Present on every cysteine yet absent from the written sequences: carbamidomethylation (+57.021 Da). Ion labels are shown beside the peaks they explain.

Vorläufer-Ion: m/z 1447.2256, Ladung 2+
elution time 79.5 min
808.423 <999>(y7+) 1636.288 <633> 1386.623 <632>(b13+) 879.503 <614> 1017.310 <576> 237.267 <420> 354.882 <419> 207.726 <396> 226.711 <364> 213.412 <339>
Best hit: GSEILIDDNSEVNANSVISKPTTNTFK
Conf.: tentative
Neutral mass: 2892.437 Da

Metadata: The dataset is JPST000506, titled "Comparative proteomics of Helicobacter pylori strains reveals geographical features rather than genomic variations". Experimental condition: organism: Helicobacter pylori. The digest was prepared with trypsin.